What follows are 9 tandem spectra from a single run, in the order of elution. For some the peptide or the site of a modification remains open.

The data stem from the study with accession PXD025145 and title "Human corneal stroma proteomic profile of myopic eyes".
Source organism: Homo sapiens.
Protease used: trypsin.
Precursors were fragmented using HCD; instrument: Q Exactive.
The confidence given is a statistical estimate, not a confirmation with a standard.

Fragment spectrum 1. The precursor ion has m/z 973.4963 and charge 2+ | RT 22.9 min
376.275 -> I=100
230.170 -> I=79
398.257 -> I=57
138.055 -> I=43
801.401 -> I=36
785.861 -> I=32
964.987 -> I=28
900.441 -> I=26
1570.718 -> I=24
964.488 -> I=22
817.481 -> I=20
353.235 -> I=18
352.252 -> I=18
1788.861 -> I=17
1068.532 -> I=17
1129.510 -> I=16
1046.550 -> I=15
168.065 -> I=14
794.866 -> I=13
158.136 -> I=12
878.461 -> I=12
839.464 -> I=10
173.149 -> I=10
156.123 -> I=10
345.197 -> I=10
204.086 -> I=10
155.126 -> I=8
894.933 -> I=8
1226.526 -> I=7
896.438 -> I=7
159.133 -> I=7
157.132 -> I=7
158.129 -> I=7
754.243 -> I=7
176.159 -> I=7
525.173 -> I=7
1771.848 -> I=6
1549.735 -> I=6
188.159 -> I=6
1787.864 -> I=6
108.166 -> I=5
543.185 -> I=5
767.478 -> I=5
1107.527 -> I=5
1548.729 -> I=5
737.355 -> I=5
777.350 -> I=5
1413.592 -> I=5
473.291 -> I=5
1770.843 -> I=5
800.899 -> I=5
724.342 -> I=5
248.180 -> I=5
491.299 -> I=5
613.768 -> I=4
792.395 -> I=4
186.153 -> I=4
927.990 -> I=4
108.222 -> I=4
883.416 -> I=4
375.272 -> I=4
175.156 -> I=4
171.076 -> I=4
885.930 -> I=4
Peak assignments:
ion	m/z
y_1	376.28
y_5	900.44
y_7	1129.51
y_9++	801.40
b_1	345.20
b_3	817.48
b_5	1046.55
b_9	1570.72
b_9++	785.86
y_5-NH3	883.42
y_8-H2O	1226.53
y_8-H2O++	613.77
y_9-H2O++	792.40
b_9-NH3++	777.35
precursor-H2O++	964.49
precursor-NH3++	964.99
internal K[TMT6plex]D	473.29
internal NC[Carbamidomethyl]LD[Cation:Na]	525.17
intact tag	230.17
Assignment: [TMT6plex]-DK[TMT6plex]DNDNC[Carbamidomethyl]LDK[TMT6plex] plus a sodium ion in place of a proton (+21.982 Da), site not determined, probability 35%

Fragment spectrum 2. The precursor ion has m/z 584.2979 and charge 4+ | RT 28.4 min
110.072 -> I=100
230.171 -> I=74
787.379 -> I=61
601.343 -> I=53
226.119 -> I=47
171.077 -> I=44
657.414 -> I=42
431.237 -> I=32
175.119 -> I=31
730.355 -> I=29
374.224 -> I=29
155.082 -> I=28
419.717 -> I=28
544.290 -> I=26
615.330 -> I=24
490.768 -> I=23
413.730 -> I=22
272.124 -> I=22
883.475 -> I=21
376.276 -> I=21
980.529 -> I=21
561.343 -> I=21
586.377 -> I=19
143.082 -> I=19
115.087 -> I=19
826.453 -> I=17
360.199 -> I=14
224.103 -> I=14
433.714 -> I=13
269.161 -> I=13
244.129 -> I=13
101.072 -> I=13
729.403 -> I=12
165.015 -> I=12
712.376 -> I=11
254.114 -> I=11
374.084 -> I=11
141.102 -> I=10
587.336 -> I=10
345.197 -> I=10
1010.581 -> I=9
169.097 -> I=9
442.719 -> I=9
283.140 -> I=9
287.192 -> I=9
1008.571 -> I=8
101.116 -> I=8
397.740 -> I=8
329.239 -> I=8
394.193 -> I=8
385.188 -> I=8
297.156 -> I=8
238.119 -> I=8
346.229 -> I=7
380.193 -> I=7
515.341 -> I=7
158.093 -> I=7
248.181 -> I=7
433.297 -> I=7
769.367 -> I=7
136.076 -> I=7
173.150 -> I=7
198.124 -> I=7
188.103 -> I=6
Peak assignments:
ion	m/z
y_1	175.12
y_3	360.20
y_4	431.24
y_6	601.34
y_7	729.40
y_8	826.45
y_8++	413.73
y_9	883.48
y_10	980.53
y_10++	490.77
b_1	287.19
b_2	374.22
b_4	544.29
b_5	615.33
b_6	730.36
b_7	787.38
y_1-NH3	158.09
y_7-NH3	712.38
b_7-H2O	769.37
a_2	346.23
a_5	587.34
internal GPA	226.12
internal P[Oxidation]GT-H2O	254.11
internal P[Oxidation]GT	272.12
internal GPQ	283.14
internal PAGA	297.16
internal PGPQ	380.19
imm Q	101.07
intact tag	230.17
Assignment: [TMT6plex]-GSP[Oxidation]GADGPAGAP[Oxidation]GTPGPQGIAGQR, probability 70%

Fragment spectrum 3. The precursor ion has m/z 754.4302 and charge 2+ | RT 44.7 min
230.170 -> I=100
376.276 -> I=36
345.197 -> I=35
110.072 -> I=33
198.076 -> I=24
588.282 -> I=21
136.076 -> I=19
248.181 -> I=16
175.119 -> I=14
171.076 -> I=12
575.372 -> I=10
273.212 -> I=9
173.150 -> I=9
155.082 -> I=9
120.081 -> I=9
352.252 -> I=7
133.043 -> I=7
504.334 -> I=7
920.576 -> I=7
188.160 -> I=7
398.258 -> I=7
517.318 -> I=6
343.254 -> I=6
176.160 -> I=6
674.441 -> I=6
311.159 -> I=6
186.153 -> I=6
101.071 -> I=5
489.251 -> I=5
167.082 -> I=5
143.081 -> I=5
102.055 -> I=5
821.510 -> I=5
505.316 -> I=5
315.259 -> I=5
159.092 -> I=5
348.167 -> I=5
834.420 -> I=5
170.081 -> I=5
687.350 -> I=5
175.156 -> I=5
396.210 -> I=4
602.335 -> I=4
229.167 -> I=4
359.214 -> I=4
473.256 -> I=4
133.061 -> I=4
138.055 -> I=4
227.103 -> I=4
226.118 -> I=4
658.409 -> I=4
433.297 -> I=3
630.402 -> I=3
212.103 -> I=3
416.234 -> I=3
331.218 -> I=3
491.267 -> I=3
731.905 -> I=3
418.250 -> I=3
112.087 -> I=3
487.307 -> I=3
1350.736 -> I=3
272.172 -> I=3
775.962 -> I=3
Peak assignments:
ion	m/z
y_1	376.28
y_2	504.33
y_3	575.37
y_4	674.44
y_5	821.51
y_6	920.58
b_1	345.20
b_2	473.26
b_3	588.28
b_4	687.35
b_5	834.42
y_2-NH3	487.31
imm Q	101.07
imm F	120.08
intact tag	230.17
Assignment: [TMT6plex]-DQN[Deamidated]VFVAQK[TMT6plex], probability 98%
Monoisotopic mass: 1506.8448 Da
Explained intensity: 44%
Species: Homo sapiens
Residues whose order the peaks leave open: none

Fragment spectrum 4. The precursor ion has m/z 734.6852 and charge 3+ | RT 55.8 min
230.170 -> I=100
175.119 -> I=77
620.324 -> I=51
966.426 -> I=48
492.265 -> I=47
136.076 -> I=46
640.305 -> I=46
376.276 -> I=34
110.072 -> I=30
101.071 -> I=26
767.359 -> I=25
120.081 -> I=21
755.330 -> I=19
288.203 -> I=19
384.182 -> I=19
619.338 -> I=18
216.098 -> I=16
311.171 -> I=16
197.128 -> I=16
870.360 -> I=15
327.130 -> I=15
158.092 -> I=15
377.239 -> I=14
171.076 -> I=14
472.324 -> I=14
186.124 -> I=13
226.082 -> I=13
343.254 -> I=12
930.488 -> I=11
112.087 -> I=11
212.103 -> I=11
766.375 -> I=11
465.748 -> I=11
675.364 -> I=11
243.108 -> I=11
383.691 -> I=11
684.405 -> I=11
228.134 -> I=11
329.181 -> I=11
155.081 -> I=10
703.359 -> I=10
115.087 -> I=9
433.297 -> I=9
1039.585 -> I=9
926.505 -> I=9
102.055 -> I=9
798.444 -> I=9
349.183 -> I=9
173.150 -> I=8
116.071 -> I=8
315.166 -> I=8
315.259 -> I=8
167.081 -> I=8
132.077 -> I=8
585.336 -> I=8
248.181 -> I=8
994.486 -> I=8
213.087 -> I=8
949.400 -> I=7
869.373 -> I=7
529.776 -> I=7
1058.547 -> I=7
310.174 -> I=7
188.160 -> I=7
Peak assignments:
ion	m/z
y_1	175.12
y_3	349.18
y_5	640.31
y_6	755.33
y_7	869.37
y_8	966.43
b_1	377.24
b_2	492.27
b_3	620.32
b_4	767.36
b_6	994.49
y_1-NH3	158.09
y_8-NH3	949.40
b_4-CH4SO	703.36
b_6-CH4SO	930.49
b_7-CH4SO	1058.55
internal PND	327.13
imm Q	101.07
imm R-NH3	112.09
imm F	120.08
imm Y	136.08
intact tag	230.17
Assignment: [TMT6plex]-FN[Deamidated]QM[Oxidation]LNQIPNDYQSSR picked at isotope +1, probability 60% or [TMT6plex]-FN[Deamidated]QM[Oxidation]LNQ[Deamidated]IPNDYQSSR, probability 25%
Species: Homo sapiens

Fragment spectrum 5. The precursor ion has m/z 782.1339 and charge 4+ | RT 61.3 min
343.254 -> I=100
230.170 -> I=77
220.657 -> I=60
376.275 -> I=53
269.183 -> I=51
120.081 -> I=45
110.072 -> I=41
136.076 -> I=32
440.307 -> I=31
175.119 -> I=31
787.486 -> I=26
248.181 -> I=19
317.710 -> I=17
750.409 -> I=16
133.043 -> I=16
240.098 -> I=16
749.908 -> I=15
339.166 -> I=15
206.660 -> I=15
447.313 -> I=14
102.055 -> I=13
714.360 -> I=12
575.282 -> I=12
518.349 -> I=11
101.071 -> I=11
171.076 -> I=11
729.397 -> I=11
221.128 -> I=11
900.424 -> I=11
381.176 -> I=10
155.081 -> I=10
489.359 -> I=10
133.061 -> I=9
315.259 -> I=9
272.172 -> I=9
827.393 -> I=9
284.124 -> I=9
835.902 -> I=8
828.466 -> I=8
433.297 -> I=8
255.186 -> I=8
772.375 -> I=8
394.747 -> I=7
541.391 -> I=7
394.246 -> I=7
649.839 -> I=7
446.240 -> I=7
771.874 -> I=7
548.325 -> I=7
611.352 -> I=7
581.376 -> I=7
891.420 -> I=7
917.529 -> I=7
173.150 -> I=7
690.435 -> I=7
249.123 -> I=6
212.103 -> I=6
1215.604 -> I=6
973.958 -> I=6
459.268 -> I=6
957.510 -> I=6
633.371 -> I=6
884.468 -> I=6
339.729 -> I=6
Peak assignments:
ion	m/z
y_1	175.12
y_8++	649.84
y_9++	714.36
y_10++	771.87
y_11++	835.90
y_12++	900.42
y_13++	973.96
b_1	343.25
b_2	440.31
b_7	917.53
y_11-NH3++	827.39
y_12-H2O++	891.42
a_1	315.26
internal PGE	284.12
internal PPGE	381.18
internal PPPPG	446.24
internal PPPPGE	575.28
imm Q	101.07
imm E	102.06
imm F	120.08
imm C(cam)	133.04
intact tag	230.17
y_10++ 13C	772.38
Assignment: [TMT6plex]-LPPPPGEC[Carbamidomethyl]TFEQDEC[Carbamidomethyl]TFTQEK[TMT6plex]R picked at isotope +1, probability 90%
Monoisotopic mass: 3123.5047 Da
Explained intensity: 43%
Species: Homo sapiens
Residues whose order the peaks leave open: P3-E7, C8-T9, C15-K21

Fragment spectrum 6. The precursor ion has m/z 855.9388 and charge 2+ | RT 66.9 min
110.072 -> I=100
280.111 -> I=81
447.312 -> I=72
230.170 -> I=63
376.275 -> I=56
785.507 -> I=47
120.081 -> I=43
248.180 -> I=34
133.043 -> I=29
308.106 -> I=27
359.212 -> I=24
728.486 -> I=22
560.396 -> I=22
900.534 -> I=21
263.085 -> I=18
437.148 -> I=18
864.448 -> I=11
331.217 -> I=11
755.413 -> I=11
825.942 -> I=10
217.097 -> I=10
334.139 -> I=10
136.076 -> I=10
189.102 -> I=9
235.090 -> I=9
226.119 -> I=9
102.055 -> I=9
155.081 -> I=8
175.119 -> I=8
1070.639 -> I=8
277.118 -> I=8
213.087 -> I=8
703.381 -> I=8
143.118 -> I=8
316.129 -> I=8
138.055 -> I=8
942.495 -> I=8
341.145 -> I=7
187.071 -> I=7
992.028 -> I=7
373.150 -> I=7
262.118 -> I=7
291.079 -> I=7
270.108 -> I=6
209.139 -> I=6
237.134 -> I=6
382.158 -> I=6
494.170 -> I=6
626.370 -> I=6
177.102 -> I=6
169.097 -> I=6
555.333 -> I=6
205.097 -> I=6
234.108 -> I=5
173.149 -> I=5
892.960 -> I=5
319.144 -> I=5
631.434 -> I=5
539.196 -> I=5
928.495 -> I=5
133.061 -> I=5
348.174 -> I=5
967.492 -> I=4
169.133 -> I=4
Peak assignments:
ion	m/z
y_1	376.28
y_2	447.31
y_3	560.40
y_4	631.43
y_5	728.49
y_6	785.51
y_7	900.53
y_9	1070.64
b_2	308.11
b_3	437.15
b_4	494.17
a_1	133.04
a_2	280.11
internal GP	155.08
internal PA	169.10
internal GF-CO	177.10
internal EG	187.07
internal GF	205.10
internal GPA	226.12
internal GFG	262.12
internal DGP	270.11
internal FE	277.12
internal FEG-H2O	316.13
internal FEG	334.14
internal DGPA	341.15
imm E	102.06
imm F	120.08
intact tag	230.17
Assignment: C[Carbamidomethyl]FEGFGIDGPAIAK[TMT6plex], probability 99%
Monoisotopic mass: 1709.8650 Da
Explained intensity: 60%
Species: Homo sapiens
Residues whose order the peaks leave open: C1-F2, G6-I7

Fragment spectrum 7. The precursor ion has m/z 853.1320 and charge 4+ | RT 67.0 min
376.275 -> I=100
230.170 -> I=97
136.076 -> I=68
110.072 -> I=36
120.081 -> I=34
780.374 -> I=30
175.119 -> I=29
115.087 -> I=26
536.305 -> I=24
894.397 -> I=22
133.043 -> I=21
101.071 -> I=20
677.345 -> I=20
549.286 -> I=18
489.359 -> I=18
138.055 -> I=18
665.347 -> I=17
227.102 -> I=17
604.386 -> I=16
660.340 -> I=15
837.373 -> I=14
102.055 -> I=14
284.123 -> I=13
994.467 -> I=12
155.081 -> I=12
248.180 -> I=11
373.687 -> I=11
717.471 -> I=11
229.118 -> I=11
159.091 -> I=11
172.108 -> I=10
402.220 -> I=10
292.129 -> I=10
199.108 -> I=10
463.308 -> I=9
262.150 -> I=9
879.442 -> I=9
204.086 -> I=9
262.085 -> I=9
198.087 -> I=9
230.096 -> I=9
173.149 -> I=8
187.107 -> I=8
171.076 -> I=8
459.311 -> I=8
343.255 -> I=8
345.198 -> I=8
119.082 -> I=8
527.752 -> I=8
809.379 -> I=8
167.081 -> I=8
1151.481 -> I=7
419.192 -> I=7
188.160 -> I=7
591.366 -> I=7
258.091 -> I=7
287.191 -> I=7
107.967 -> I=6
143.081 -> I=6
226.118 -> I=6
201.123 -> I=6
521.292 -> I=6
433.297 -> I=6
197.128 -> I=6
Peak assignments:
ion	m/z
y_1	376.28
y_2	536.31
y_3	665.35
y_4	780.37
y_5	879.44
y_6	994.47
b_1	345.20
b_2	402.22
b_3	549.29
b_4	677.35
b_5	837.37
b_6	894.40
b_8	1151.48
a_3	521.29
a_5	809.38
internal PEG	284.12
imm Q	101.07
imm E	102.06
imm F	120.08
imm C(cam)	133.04
imm Y	136.08
intact tag	230.17
Assignment: [TMT6plex]-DGFQC[Carbamidomethyl]GPC[Carbamidomethyl]PEGYTGNGITC[Carbamidomethyl]IDVDEC[Carbamidomethyl]K[TMT6plex] picked at isotope +2, probability 75% or [TMT6plex]-DGFQC[Carbamidomethyl]GPC[Carbamidomethyl]PEGYTGN[Deamidated]GITC[Carbamidomethyl]IDVDEC[Carbamidomethyl]K[TMT6plex] picked at isotope +1, probability 20%
Deamidation and a 13C precursor both add about 1 Da.
Species: Homo sapiens

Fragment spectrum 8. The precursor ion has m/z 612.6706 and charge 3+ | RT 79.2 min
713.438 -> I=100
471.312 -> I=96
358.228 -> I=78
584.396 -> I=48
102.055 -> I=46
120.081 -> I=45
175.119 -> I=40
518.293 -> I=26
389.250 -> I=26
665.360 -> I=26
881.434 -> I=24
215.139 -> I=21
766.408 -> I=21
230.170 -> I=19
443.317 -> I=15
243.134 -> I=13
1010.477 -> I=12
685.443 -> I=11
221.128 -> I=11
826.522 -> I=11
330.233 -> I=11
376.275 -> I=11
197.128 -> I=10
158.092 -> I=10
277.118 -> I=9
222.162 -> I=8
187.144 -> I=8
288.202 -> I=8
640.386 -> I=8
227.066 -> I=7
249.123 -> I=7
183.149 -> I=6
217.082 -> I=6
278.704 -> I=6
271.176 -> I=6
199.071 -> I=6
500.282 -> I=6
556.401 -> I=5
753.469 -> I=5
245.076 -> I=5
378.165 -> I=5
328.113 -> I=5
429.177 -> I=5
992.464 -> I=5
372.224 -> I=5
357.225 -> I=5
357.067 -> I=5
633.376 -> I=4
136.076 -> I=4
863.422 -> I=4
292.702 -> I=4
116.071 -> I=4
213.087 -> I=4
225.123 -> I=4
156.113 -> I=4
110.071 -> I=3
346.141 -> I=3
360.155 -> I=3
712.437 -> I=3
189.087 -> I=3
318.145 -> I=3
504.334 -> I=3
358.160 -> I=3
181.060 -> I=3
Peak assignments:
ion	m/z
y_1	175.12
y_2	288.20
y_3	389.25
y_4	518.29
y_5	665.36
y_6	766.41
y_7	881.43
y_8	1010.48
b_1	358.23
b_2	471.31
b_3	584.40
b_4	713.44
b_5	826.52
y_1-NH3	158.09
y_2-NH3	271.18
y_3-NH3	372.22
y_4-H2O	500.28
y_7-H2O	863.42
y_8-H2O	992.46
a_1	330.23
a_2	443.32
a_3	556.40
a_4	685.44
internal TL-CO	187.14
internal DT-CO	189.09
internal TL-H2O	197.13
internal DT-H2O	199.07
internal TL	215.14
internal DT	217.08
internal TF-CO	221.13
internal IE-H2O	225.12
internal ED-H2O	227.07
internal IE	243.13
internal ED	245.08
internal TF	249.12
internal FE	277.12
internal IED	358.16
internal TFE-H2O	360.16
internal TFE	378.17
imm E	102.06
imm F	120.08
intact tag	230.17
Assignment: [TMT6plex]-QIIEIEDTFETLR, probability 99%
Monoisotopic mass: 1834.9879 Da
Explained intensity: 88%
Species: Homo sapiens
Residues whose order the peaks leave open: none

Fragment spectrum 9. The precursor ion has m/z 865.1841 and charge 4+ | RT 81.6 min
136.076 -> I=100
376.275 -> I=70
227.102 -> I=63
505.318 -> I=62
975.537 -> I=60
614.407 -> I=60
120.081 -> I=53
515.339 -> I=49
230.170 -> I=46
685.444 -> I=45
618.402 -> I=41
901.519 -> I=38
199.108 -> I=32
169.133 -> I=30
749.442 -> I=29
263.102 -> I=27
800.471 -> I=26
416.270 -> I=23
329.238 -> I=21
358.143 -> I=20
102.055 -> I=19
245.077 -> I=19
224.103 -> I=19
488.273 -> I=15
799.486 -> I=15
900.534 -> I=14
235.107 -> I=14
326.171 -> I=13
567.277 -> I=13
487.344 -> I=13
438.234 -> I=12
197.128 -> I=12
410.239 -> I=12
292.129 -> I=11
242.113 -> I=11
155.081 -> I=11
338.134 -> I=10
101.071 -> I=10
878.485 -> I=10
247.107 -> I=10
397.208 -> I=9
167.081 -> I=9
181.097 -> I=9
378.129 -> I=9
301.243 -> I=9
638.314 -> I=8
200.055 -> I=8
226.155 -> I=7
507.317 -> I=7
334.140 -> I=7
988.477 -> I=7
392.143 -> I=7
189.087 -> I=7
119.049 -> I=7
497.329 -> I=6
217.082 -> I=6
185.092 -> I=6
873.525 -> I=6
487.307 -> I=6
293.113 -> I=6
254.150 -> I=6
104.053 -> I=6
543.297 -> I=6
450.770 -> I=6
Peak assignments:
ion	m/z
y_1	376.28
y_2	505.32
y_3	618.40
y_4	749.44
y_5	878.49
y_6	975.54
y_6++	488.27
b_1	329.24
b_2	416.27
b_3	515.34
b_4	614.41
b_5	685.44
b_6	799.49
b_7	900.53
y_2-H2O	487.31
b_3-H2O	497.33
a_1	301.24
a_3	487.34
internal GP	155.08
internal PS-H2O	167.08
internal PV-CO	169.13
internal TP-H2O	181.10
internal PS	185.09
internal PV	197.13
internal TP	199.11
internal DE-CO	217.08
internal PSG-H2O	224.10
internal Q[Deamidated]P	227.10
internal FD-CO	235.11
internal PSG	242.11
internal DE	245.08
internal GPV	254.15
internal FD	263.10
internal EY	293.11
internal PVE	326.17
internal AFD	334.14
internal PEM	358.14
internal DFD	378.13
internal FDE	392.14
internal PVEA	397.21
internal PSGPV	438.23
internal PSGPVE	567.28
imm E	102.06
imm M	104.05
imm F	120.08
imm Y	136.08
intact tag	230.17
Assignment: [TMT6plex]-VSVVANTPSGPVEAFDFDEYQ[Deamidated]PEMLEK[TMT6plex], probability 35% or [TMT6plex]-VSVVAN[Deamidated]TPSGPVEAFDFDEYQPEMLEK[TMT6plex], probability 25% or [TMT6plex]-VSVVANTPSGPVEAFDFDEYQPEMLEK[TMT6plex] picked at isotope +1, probability 15%